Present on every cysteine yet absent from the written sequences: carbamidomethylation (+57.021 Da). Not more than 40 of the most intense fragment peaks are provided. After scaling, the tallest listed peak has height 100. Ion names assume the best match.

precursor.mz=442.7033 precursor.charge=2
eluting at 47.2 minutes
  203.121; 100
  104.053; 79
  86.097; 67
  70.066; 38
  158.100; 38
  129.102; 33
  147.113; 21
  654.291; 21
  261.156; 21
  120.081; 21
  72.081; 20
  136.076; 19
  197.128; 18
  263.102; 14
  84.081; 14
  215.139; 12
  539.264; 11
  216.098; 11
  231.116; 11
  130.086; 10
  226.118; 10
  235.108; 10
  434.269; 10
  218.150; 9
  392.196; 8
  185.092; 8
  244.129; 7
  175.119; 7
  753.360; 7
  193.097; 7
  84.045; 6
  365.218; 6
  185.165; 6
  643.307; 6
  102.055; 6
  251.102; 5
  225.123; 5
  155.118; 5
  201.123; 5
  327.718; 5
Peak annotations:
147.113: y1 +K
261.156: y2 +N
392.196: y3 +M
539.264: y4 +F
654.291: y5 +D
753.360: y6 +V
231.116: b2 +MV
129.102: y1-H2O
130.086: y1-NH3
244.129: y2-NH3
203.121: a2
235.108: int DF-CO
263.102: int DF
72.081: V immonium
84.081: K-NH3 immonium
104.053: M immonium
120.081: F immonium
Leading candidate: MVDFMNK [99%]
Mods: none
Formula: C38H61N9O11S2
Calculated mass: 883.3932 Da
Error: -1.3 ppm
Source protein: Dienelactone hydrolase domain-containing protein (PLOB_00000935, A0ABN8N3T4)
Position in protein: 220-226
Species: Porites lobata
Neutral mass: 883.392 Da
Order not fixed by the main ion series: none

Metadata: organism=Porites lobata. Coral host S9 fraction in 6 M urea, centrifuged to remove zooxanthellae; reduced, alkylated, trypsin-digested; nanoLC C18 (5-35% acetonitrile, 90 min) on Q Exactive, top-20 DDA, triplicate injections, QC every 5th injection. Experimental condition: material: coral fragment; extract: host S9 post-mitochondrial protein fraction, tryptic digest. Proteolysis: trypsin. Mass spectrometer Q Exactive, fragmentation HCD.